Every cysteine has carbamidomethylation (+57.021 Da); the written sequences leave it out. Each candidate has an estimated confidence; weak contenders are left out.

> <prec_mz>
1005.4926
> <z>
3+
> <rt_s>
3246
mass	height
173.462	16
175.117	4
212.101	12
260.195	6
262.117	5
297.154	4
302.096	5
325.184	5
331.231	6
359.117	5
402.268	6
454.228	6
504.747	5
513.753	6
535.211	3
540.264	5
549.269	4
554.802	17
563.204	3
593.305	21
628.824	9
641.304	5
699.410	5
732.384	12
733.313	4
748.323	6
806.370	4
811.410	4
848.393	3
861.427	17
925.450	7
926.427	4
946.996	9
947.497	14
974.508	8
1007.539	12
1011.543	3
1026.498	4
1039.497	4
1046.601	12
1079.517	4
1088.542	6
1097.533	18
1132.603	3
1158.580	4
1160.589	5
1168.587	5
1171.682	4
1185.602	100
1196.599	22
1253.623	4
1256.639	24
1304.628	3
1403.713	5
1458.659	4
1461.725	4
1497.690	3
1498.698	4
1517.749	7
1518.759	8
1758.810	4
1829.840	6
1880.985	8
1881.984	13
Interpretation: SVLHGM[Oxidation]GLNTAVGDEGGFAPNLESNEAAIK [near certain]
Modifications: oxidation on M6 | Chemical formula: C128H204N36O46S | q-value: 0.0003 | Observed mass: 3013.456 Da
Fragment ions:
int(PN): 212.101
y2: 260.195
int(GGF): 262.117
int(GDE): 302.096
int(PNL): 325.184
y3: 331.231
int(GDEG): 359.117
y4: 402.268
b9-H2O 2+: 454.228
b10-H2O 2+: 504.747
b10 2+: 513.753
b11-H2O 2+: 540.264
b11 2+: 549.269
y11 2+: 593.305
y12 2+: 628.824
b6: 641.304
y7: 732.384
b17 2+: 806.370
b8: 811.410
y8: 861.427
b9: 925.450
y9: 974.508
b10: 1026.498
b11-H2O: 1079.517
y10: 1088.542
b11: 1097.533
b12-CH4SO: 1132.603
y11-NH3: 1168.587
y11: 1185.602
b12: 1196.599
b13: 1253.623
y12: 1256.639
y13: 1403.713
b15: 1497.690
b15 M+1: 1498.698
y15: 1517.749
y15 M+1: 1518.759
b18: 1758.810
b19: 1829.840

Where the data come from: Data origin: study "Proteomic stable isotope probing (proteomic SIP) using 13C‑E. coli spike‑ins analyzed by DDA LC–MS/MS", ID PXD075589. The sample: organism: mouse gut microbiome with Escherichia coli spike-in; material: feces peptides spiked with E. coli peptides; treatment: 13C-labeled E. coli peptide spike-in; dose: 50 atom% 13C. Digested with trypsin. MS2 spectra: HCD, acquired on Orbitrap Fusion.